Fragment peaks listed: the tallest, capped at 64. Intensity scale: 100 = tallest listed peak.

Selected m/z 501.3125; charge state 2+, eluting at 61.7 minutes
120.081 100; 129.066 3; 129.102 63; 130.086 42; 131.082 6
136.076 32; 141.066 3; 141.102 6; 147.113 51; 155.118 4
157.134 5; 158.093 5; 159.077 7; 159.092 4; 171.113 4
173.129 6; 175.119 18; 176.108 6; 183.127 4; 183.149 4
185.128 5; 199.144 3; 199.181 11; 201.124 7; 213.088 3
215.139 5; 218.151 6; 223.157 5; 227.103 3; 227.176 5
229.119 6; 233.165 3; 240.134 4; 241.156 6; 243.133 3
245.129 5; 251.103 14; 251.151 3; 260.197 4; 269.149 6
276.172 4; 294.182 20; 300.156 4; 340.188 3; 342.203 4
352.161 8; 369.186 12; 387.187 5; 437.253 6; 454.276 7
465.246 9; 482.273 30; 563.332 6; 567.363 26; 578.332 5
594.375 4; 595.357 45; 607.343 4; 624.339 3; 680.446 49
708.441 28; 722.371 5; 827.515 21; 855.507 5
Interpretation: [+26.0157]-RGEIILFK - 80%
Interpreted peaks: imm. F at 120.081; y1-H2O at 129.102; y1 at 147.113; a6 at 680.446; b5 at 595.357; y1-NH3 at 130.086; b4 at 482.273; b6 at 708.441; a5 at 567.363; a7 at 827.515; y2 at 294.182; b3 at 369.186; internal-II-CO at 199.181; b4-NH3 at 465.246; b3-NH3 at 352.161; a4 at 454.276; b5-NH3 at 578.332; internal-EI-CO at 215.139; b7 at 855.507; internal-II at 227.176; internal-GEI at 300.156; b1 at 183.127; y2-H2O at 276.172; internal-EI at 243.133

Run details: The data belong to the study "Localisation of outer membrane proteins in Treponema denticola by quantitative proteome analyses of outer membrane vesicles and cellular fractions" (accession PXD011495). Species sampled: Treponema denticola ATCC 35405. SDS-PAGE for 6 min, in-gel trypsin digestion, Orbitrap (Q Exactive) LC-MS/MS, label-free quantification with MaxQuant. Experimental condition: strain: ATCC 35405. The proteins were cleaved with trypsin. The mass spectrometer used was Q Exactive, with HCD as the fragmentation method.